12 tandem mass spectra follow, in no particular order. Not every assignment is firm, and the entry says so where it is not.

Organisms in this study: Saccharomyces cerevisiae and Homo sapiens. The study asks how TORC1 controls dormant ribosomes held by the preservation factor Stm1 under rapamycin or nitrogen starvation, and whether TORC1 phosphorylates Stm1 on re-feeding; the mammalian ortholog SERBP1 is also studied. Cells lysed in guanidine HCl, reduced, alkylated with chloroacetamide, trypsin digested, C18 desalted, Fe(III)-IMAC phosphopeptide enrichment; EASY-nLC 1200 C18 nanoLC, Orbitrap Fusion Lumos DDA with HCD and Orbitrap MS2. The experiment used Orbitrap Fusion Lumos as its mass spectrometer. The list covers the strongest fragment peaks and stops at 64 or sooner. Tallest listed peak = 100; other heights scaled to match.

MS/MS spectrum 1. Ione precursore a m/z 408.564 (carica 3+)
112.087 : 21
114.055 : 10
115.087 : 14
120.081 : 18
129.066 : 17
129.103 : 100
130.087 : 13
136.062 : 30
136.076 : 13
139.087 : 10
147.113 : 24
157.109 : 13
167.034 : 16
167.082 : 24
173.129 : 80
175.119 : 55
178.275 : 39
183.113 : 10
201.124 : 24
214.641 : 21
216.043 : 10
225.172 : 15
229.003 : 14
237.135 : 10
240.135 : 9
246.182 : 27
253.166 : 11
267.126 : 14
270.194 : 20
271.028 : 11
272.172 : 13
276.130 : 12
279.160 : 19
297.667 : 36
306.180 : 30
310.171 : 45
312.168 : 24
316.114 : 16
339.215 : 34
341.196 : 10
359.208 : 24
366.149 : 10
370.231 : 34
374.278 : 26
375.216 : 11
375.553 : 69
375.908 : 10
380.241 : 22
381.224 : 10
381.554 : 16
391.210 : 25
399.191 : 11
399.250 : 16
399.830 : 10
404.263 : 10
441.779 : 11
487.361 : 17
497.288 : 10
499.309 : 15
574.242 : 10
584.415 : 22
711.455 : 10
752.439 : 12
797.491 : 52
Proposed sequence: KSLSGS[Phospho]PLKVK
Confidence: 90%
Close rivals: KSLS[Phospho]GSPLKVK [10%]
Fragment matches for the leading candidate:
mz,ion
129.103,y1-H2O
130.087,y1-NH3
147.113,y1
246.182,y2
374.278,y3
375.908,p-H3PO4^3
399.250,y8-H3PO4^2
487.361,y4
499.309,y10-H3PO4^2
584.415,y5
752.439,b8-H3PO4
797.491,y8-H3PO4

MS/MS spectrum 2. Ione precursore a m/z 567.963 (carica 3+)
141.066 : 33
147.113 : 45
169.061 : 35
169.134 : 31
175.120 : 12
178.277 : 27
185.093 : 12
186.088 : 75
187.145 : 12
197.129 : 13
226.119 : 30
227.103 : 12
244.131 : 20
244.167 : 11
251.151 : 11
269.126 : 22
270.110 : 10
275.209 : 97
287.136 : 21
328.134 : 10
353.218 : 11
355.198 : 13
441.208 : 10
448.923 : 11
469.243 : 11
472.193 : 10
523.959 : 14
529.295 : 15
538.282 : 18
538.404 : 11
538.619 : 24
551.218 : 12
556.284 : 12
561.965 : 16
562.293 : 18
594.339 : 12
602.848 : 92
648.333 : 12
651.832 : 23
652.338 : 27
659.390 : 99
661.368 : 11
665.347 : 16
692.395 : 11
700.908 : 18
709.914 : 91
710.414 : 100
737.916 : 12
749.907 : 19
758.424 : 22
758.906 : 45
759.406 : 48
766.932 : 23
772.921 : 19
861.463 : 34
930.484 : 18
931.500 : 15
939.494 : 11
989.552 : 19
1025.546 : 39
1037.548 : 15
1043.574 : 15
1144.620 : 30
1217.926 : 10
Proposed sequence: ANTLS[Phospho]PVRFFVDKK
Confidence: 99%
Fragment matches:
mz,ion
147.113,y1
169.061,b2-NH3
169.134,int. PV-CO
186.088,b2
197.129,int. PV
244.131,int. DK
269.126,b3-H2O
270.110,b3-NH3
275.209,y2
287.136,b3
469.243,b5-H3PO4
561.965,p-H2O^3
562.293,p-NH3^3
602.848,y10-H3PO4^2
651.832,y10^2
652.338,y10^2 iso1
659.390,y11-H3PO4^2
709.914,y12-H3PO4^2
710.414,y12-H3PO4^2 iso1
758.906,y12^2
759.406,y12^2 iso1
766.932,y13-H3PO4^2

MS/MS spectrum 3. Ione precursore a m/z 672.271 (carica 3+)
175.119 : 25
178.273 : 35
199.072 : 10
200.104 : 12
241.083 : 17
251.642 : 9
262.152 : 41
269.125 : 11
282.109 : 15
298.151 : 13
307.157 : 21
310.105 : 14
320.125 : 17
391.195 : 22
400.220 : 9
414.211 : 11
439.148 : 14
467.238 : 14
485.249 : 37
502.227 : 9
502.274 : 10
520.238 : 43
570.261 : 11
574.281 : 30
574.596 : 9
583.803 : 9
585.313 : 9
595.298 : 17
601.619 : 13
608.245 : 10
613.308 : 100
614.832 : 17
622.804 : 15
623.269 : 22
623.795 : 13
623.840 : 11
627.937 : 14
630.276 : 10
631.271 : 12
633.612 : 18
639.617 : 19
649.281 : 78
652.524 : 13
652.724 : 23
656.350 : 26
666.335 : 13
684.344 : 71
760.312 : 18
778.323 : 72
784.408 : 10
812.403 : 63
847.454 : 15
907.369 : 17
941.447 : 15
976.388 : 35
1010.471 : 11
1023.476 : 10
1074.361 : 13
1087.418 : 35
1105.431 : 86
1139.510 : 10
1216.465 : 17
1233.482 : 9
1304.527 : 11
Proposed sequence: ERQAQAQES[Phospho]EEEEESR
Confidence: 99%
Fragment matches:
mz,ion
175.119,y1
200.104,int. QA
262.152,y2
269.125,b2-NH3
298.151,b5-H2O^2
307.157,b5^2
391.195,y3
414.211,b3
467.238,b4-H2O
485.249,b4
502.227,y4-H2O
520.238,y4
570.261,b10-H3PO4^2
585.313,a5
595.298,b5-H2O
613.308,b5
631.271,y5-H2O
639.617,p-H3PO4^3
649.281,y5
656.350,a6
666.335,b6-H2O
684.344,b6
760.312,y6-H2O
778.323,y6
784.408,a7
812.403,b7
907.369,y7
941.447,b8
976.388,y8-H3PO4
1010.471,b9-H3PO4
1074.361,y8
1105.431,y9-H3PO4
1139.510,b10-H3PO4
1233.482,y10-H3PO4
1304.527,y11-H3PO4

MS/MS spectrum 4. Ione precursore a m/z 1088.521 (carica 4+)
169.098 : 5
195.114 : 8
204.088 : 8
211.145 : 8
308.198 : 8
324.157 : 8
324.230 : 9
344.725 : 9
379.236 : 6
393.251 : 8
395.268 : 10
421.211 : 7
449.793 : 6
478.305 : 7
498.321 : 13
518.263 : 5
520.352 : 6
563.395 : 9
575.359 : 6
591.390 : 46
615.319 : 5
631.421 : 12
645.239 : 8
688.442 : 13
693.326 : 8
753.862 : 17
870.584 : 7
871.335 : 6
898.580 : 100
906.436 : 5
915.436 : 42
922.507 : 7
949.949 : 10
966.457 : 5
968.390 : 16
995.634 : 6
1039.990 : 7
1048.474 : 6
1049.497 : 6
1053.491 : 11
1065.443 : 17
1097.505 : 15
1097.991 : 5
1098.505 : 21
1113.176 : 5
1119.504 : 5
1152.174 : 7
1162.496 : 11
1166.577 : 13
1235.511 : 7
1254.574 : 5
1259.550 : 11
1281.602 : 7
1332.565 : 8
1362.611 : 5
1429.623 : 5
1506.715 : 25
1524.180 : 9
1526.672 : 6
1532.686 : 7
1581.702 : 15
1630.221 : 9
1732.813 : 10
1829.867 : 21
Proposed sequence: unknown

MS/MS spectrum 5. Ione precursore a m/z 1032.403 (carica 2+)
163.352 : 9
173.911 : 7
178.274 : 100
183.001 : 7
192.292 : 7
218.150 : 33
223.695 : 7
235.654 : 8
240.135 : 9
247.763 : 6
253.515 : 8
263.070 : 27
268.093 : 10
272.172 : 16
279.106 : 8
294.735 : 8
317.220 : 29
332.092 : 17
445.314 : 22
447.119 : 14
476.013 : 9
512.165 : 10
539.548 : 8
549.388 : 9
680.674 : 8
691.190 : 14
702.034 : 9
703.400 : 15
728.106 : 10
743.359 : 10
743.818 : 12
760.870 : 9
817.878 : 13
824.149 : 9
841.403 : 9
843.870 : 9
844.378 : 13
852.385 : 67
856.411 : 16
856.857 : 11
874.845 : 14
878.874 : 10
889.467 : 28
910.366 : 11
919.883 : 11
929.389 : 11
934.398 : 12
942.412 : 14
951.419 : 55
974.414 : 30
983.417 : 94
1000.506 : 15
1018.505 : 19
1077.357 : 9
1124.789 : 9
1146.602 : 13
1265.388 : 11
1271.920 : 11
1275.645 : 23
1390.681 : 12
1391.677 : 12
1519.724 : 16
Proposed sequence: M[Oxidation]DS[Phospho]DEDEKEGEEEKVAK
Confidence: 99%
Fragment matches:
mz,ion
218.150,y2
263.070,b2
317.220,y3
332.092,b3-H3PO4
445.314,y4
447.119,b4-H3PO4
691.190,b6-H3PO4
703.400,y6
817.878,y14^2
852.385,y15-H3PO4^2
874.845,b15-H3PO4^2
889.467,y8
910.366,b16-H3PO4^2
983.417,p-H3PO4^2
1000.506,y9-H2O
1018.505,y9
1146.602,y10
1275.645,y11
1390.681,y12
1391.677,y12 iso1
1519.724,y13

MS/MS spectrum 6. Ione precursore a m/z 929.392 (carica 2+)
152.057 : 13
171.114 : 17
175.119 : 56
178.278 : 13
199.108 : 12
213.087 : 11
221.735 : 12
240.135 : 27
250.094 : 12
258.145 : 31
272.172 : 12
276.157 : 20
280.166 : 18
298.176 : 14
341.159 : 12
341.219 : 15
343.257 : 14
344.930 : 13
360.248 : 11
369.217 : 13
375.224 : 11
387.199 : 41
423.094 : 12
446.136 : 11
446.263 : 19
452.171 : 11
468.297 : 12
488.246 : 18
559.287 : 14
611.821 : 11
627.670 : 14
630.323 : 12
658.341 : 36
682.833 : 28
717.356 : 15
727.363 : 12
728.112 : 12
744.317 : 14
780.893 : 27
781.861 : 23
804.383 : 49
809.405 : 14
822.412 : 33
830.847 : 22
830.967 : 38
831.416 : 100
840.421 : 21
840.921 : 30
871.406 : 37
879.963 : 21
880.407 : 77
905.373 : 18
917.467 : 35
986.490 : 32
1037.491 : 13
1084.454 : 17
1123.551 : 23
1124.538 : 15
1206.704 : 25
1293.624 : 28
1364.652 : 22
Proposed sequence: TPVAS[Phospho]THS[Phospho]ISSAATPDR
Confidence: 65%
Close rivals: TPVAST[Phospho]HS[Phospho]ISSAATPDR [30%]
Fragment matches for the leading candidate:
mz,ion
171.114,a2
175.119,y1
199.108,b2
280.166,b3-H2O
298.176,b3
341.219,a4
369.217,b4
387.199,y3
488.246,y4
559.287,y5
630.323,y6
717.356,y7
804.383,y8
880.407,p-H3PO4^2
917.467,y9
986.490,y10-H3PO4
1084.454,y10
1123.551,y11-H3PO4
1124.538,y11-H3PO4 iso1

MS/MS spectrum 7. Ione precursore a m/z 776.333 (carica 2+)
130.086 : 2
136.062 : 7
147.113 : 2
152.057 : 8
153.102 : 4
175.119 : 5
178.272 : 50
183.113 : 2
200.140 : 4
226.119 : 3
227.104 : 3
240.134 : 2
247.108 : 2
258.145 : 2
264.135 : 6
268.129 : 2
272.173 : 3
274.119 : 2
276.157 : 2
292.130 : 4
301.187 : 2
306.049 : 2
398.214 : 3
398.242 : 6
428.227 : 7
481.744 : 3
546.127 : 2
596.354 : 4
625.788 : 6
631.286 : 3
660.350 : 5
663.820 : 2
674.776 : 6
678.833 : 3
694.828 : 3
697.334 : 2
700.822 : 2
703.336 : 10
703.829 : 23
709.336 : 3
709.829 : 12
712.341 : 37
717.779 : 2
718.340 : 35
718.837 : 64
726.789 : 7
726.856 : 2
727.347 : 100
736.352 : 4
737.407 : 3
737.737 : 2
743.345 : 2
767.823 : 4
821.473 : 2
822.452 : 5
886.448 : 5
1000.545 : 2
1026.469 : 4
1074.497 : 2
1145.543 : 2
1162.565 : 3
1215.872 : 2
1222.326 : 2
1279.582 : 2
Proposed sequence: unknown

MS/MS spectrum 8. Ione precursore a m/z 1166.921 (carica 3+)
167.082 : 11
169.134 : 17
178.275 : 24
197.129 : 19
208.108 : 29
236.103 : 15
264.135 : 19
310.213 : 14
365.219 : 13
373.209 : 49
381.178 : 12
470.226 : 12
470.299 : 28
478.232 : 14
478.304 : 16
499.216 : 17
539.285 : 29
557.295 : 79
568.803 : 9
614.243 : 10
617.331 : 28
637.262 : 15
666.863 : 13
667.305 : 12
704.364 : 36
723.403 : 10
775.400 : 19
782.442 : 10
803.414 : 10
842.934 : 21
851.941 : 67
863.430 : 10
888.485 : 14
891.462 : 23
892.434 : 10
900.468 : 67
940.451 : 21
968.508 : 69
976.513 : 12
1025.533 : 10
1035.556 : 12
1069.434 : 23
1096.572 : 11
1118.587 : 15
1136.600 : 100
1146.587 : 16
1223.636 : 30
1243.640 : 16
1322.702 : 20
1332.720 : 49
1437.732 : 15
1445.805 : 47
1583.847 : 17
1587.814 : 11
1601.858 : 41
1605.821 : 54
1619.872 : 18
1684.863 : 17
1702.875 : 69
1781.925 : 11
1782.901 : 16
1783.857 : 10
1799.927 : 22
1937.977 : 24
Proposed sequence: KILDPNTGEPAPVLSS[Phospho]PPPADVSTFLAFPSPEK
Confidence: 90%
Close rivals: KILDPNTGEPAPVLS[Phospho]SPPPADVSTFLAFPSPEK [5%]
Fragment matches for the leading candidate:
mz,ion
169.134,b3-H2O^2
197.129,int. PV
310.213,int. PVL
365.219,int. PAPV
373.209,y3
381.178,int. PPAD
470.226,int. PADVS
470.299,b4
478.232,int. PPPAD
478.304,int. PAPVL
499.216,int. PNTGE
539.285,y5-H2O
557.295,y5
568.803,b11^2
617.331,b12^2
666.863,b13^2
704.364,y6
723.403,b14^2
775.400,y7
782.442,b7
803.414,y15^2
842.934,y16-H2O^2
851.941,y16^2
888.485,y8
891.462,y17-H2O^2
900.468,y17^2
968.508,b9
1035.556,y9
1118.587,b11-H2O
1136.600,b11
1223.636,y11
1322.702,y12
1332.720,b13
1437.732,y13
1445.805,b14
1587.814,y15-H2O
1601.858,b16-H3PO4
1605.821,y15
1684.863,y16-H2O
1702.875,y16
1781.925,y17-H2O
1782.901,y17-NH3
1799.927,y17

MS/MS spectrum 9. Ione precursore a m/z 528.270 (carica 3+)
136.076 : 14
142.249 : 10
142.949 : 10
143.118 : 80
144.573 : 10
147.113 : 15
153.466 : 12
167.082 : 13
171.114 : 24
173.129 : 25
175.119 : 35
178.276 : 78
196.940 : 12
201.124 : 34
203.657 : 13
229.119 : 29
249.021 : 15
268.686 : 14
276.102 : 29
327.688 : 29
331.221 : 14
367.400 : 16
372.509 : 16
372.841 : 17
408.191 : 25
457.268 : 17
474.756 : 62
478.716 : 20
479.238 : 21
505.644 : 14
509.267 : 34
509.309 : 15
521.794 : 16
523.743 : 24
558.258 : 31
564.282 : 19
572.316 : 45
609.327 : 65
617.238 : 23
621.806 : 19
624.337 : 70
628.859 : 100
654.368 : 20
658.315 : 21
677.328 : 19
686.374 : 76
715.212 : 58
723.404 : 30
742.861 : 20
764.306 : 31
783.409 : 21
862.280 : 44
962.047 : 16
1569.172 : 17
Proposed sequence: LDLT[Phospho]ENLTGSKRR
Confidence: 40%
Close rivals: LDLTENLTGS[Phospho]KRR [25%]; LDLTENLT[Phospho]GSKRR [25%]
Fragment matches for the leading candidate:
mz,ion
175.119,y1
201.124,a2
229.119,b2
331.221,y2
457.268,y8-H2O^2
521.794,y9-H2O^2
572.316,y10-H3PO4^2
628.859,y11-H3PO4^2
686.374,y12-H3PO4^2

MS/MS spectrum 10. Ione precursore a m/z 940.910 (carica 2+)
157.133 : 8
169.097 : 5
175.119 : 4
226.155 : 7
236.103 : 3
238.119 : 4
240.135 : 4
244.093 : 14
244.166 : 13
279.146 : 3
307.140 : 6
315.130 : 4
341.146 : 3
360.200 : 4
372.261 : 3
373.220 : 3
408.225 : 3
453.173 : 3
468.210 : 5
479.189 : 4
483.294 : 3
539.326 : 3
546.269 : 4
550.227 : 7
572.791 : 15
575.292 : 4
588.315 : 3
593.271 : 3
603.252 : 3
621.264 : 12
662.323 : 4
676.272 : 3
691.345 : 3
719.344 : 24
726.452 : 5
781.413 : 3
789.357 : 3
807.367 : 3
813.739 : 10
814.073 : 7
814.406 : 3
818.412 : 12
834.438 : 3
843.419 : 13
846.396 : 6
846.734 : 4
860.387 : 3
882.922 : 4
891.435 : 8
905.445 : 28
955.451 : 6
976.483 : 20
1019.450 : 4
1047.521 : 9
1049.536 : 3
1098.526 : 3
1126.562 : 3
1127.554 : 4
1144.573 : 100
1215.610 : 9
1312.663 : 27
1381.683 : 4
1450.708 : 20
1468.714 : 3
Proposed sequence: GDAASS[Phospho]PAPAASVGSSQGGAR
Confidence: 98%
Fragment matches:
mz,ion
169.097,int. PA
175.119,y1
240.135,int. APA
244.093,b3
315.130,b4
360.200,y4
408.225,int. PAPAA
572.791,y13^2
575.292,y6
662.323,y7
691.345,y16-H3PO4^2
719.344,y8
807.367,b10-H3PO4
818.412,y9
905.445,y10
976.483,y11
1047.521,y12
1126.562,y13-H2O
1127.554,y13-NH3
1144.573,y13
1215.610,y14
1312.663,y15
1381.683,y16-H3PO4
1468.714,y17-H3PO4

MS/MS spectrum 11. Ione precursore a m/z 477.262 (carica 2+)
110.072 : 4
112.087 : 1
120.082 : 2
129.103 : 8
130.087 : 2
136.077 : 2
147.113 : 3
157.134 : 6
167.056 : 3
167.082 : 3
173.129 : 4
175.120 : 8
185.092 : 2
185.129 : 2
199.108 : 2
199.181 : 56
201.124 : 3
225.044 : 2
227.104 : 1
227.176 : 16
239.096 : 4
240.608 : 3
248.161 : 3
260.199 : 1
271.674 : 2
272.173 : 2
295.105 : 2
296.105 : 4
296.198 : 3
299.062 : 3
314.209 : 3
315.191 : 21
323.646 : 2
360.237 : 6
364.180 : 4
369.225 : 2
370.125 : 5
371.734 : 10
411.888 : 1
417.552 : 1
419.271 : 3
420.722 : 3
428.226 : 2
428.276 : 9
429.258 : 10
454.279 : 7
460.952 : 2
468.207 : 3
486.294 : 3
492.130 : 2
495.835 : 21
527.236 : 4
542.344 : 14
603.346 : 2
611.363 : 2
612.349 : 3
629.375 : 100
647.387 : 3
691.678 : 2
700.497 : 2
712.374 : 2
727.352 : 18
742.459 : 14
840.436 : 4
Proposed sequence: LLSIS[Phospho]GKR
Confidence: 99%
Fragment matches:
mz,ion
112.087,Imm-R-NH3
173.129,int. LS-CO
175.120,y1
199.181,a2
201.124,int. LS
227.176,b2
271.674,y5-H3PO4^2
296.198,b3-H2O
314.209,b3
315.191,y6-H3PO4^2
360.237,y3
364.180,y6^2
371.734,y7-H3PO4^2
420.722,y7^2
428.276,p-H3PO4^2
429.258,y4-H3PO4
527.236,y4
542.344,y5-H3PO4
629.375,y6-H3PO4
727.352,y6
742.459,y7-H3PO4
840.436,y7

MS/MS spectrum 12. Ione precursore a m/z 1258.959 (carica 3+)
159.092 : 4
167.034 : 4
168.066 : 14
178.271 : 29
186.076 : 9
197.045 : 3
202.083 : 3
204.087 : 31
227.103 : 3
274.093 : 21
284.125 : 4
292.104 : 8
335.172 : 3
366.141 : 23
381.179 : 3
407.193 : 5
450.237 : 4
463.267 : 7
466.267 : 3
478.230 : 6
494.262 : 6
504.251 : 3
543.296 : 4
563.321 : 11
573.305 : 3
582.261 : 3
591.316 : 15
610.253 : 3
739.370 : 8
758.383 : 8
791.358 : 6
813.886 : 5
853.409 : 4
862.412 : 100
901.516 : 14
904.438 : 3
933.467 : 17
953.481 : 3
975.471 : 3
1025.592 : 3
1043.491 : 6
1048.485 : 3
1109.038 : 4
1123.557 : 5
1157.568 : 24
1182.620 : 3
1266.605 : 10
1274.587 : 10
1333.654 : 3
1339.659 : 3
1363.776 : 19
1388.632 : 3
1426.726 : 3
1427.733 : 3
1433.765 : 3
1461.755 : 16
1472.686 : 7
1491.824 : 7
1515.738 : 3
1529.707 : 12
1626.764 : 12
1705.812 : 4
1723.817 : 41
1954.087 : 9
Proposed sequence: unknown